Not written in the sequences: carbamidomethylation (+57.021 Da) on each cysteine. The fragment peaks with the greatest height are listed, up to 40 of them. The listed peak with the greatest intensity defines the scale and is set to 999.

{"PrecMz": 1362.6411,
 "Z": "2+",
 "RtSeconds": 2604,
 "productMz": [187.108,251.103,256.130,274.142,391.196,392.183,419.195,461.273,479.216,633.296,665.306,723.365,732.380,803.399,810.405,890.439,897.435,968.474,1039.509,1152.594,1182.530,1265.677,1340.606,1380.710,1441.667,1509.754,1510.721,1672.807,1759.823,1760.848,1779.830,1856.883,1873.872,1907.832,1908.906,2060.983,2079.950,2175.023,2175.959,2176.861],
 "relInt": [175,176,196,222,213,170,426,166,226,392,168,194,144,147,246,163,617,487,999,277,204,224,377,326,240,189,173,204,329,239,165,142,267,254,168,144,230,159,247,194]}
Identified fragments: 187.108 b_2, 251.103 internal-SY, 256.130 b_3-H2O, 274.142 b_3, 392.183 internal-YID, 419.195 b_4-H2O, 461.273 y_4, 479.216 internal-SYID, 665.306 b_6, 723.365 y_6, 810.405 y_7, 897.435 y_8, 968.474 y_9, 1039.509 y_10, 1152.594 y_11, 1265.677 y_12, 1380.710 y_13, 1509.754 y_14, 1672.807 y_15, 1759.823 y_16, 1856.883 y_17-NH3, 1873.872 y_17, 2175.023 y_19
Peptide call: SVSYIDWNSYEDLIAASSFDNSLK [very strong, 99%]
Modified residues: none | Chemical formula: C122H178N28O43 | Precursor mass error: +2.7 ppm | Bonds covered: 17 of 23 | Measured neutral mass: 2723.268 Da | Order not shown by the fragments: S1-V2, Y4-I5, F19-D20, N21-K24

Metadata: Recorded for this sample: organism: Plasmodium falciparum; strain: NF54; extract: streptavidin pull-down of biotinylated proteins; method: nanoLC-MS/MS Orbitrap Exploris 480 DDA positive mode. Enzyme: trypsin. Ion dissociation was performed by HCD.